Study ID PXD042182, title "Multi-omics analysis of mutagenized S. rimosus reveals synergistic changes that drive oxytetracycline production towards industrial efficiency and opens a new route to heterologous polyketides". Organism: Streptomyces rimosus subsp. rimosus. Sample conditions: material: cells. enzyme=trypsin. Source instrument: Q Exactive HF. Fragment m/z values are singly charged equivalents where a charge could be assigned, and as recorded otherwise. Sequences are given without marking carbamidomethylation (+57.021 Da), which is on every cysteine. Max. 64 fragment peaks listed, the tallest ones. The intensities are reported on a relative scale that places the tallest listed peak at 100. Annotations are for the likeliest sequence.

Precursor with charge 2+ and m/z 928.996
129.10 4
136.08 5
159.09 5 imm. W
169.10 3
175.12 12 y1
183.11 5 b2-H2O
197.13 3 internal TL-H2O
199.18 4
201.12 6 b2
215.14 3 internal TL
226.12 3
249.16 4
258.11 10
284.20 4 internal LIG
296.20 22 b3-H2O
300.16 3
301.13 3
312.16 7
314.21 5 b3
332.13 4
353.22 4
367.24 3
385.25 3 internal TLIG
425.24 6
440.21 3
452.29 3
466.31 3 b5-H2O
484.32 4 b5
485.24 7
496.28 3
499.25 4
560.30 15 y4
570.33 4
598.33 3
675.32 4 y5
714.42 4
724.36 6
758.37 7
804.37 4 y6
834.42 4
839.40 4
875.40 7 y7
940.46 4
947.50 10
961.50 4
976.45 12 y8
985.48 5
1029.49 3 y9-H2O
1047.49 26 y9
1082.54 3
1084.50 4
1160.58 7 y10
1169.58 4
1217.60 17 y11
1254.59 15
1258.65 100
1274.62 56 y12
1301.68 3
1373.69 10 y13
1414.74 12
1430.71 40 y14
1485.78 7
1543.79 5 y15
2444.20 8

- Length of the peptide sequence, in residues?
  18 amino acid residues.

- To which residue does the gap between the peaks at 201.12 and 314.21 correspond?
  Subtraction gives 113.09, which matches the residue mass of leucine or isoleucine (L/I) (113.08).

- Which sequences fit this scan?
  VTLIGVGGIATAEDAWQR
Assignment confidence: very high, 99%

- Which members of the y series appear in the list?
  y1, y4, y5, y6, y7, y8, y9, y10, y11, y12, y13, y14 and y15.